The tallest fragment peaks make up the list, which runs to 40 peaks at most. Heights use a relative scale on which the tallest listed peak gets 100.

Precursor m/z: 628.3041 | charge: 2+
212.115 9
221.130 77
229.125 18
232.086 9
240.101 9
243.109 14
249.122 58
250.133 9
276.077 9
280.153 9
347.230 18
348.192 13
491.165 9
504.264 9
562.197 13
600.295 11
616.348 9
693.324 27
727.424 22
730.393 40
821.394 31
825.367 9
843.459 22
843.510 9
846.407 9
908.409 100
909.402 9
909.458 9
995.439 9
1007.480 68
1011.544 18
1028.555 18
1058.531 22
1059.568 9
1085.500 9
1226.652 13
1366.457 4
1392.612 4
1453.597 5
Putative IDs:
#1 TFVSGAC[Carbamidomethyl]DASIK [90%]
Modified residues: carbamidomethylation on C7 | Chemical formula: C53H86N14O19S | Calculated mass: 1254.5914 Da | Observed mass: 1254.594 Da | Order not shown by the fragments: T1-F2, G5-A6, C7-A9, S10-K12
Assigned peaks:
221.130 a2
249.122 b2
347.230 y3
348.192 b3
693.324 y6
821.394 y8
908.409 y9
1007.480 y10

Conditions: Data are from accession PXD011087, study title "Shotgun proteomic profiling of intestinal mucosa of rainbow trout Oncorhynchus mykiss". Species: Oncorhynchus mykiss. Posterior intestinal mucosa scraped, pooled from 3 fish, lysed in urea/thiourea/CHAPS buffer, FASP digestion with trypsin/Lys-C, iRT peptides spiked; microflow C18 LC on TripleTOF 5600+, information-dependent acquisition (Top-40) for library, SWATH for quantification. Conditions of this sample: material: posterior intestinal mucosa; treatment: mock exposure (sterile tryptic soya broth); time: 3 days post exposure; extract: FASP tryptic digest. The digestion used trypsin. The instrument in this experiment was TripleTOF 5600.